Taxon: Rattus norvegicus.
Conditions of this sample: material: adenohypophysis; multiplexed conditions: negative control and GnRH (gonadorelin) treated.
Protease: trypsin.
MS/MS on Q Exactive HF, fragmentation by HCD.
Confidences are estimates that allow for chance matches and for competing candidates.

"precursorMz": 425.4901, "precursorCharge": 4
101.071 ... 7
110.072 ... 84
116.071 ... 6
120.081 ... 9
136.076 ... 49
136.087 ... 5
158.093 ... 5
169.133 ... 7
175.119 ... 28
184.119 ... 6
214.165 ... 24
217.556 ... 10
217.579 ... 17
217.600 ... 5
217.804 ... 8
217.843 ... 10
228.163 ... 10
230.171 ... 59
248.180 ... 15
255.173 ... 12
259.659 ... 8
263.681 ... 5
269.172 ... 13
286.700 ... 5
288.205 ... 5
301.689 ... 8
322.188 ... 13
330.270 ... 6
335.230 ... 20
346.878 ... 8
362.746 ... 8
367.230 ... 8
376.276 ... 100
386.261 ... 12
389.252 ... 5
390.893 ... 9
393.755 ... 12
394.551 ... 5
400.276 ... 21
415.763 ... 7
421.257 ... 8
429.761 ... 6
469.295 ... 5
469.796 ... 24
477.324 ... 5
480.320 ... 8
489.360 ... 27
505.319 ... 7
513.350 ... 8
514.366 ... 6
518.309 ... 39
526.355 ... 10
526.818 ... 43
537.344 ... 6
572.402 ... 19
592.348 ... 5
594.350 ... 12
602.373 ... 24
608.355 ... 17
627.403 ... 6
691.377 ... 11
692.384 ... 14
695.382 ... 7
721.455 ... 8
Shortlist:
1) [+229.1629]-IGHALHAHDPVFR (confident, 99%)
Mass error: -0.2 ppm; Matched intensity: 31%; Bond coverage: 8 of 12; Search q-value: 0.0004; Source protein: Phytanoyl-CoA dioxygenase domain-containing protein 1 (Phyhd1, Q5BJP9); Location: 103-115; Order not shown by the fragments: I1-G2, A4-L5, A7-D9
Marked peaks: Imm-H (110.072), Imm-F (120.081), y1-17 (158.093), y1 (175.119), cleaved tag (230.171), y4(2+) (259.659), b3(2+) (269.172), y2 (322.188), b9(3+) (394.551), b2 (400.276), y3 (421.257), b6(2+) (429.761), y4 (518.309), b5 (721.455)